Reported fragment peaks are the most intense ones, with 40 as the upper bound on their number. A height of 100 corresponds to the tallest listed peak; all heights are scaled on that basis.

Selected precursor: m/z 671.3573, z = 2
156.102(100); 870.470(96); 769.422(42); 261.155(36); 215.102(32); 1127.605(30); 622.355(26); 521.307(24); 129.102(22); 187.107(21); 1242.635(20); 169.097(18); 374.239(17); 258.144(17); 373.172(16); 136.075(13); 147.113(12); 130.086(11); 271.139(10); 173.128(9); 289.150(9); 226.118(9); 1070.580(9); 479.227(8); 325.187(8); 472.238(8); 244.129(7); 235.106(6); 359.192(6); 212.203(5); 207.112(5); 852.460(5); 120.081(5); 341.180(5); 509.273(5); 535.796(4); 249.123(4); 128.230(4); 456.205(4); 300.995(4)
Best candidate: VDGK[Lactyl]TFTFLNK
Match confidence: 0.90
Modifications: lactylation on K4 | Calculated mass: 1340.6976 Da | Intensity explained: 69% | Backbone bonds with an ion: 10 of 10 | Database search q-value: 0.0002 | Order not fixed by the main ion series: none
Assignments:
m/z 120.081: imm(F)
m/z 129.102: y1-H2O
m/z 130.086: y1-NH3
m/z 147.113: y1
m/z 187.107: a2
m/z 215.102: b2
m/z 244.129: a3
m/z 249.123: int(TF)
m/z 258.144: int(GK[Lactyl])
m/z 261.155: y2
m/z 341.180: int(GK[Lactyl]T-H2O)
m/z 359.192: int(GK[Lactyl]T)
m/z 373.172: int(DGK[Lactyl])
m/z 374.239: y3
m/z 472.238: b4
m/z 509.273: int(FTFL)
m/z 521.307: y4
m/z 535.796: y8^2
m/z 622.355: y5
m/z 769.422: y6
m/z 852.460: y7-H2O
m/z 870.470: y7
m/z 1070.580: y8
m/z 1127.605: y9
m/z 1242.635: y10

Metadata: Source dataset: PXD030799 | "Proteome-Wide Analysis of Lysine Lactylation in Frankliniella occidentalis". The sample under study is from Frankliniella sp. BIOUG14947-G11. Survey of lysine lactylation across the proteome of the western flower thrips, a vector of plant viruses. Whole thrips proteins were digested and lactylated peptides were enriched with an anti-lactyllysine antibody; there are no experimental groups. Sample details: material: whole insect; extract: anti-lactyllysine immunoaffinity enrichment. Digest: trypsin. The peptide ions were fragmented by HCD; the mass spectrometer was Q Exactive HF.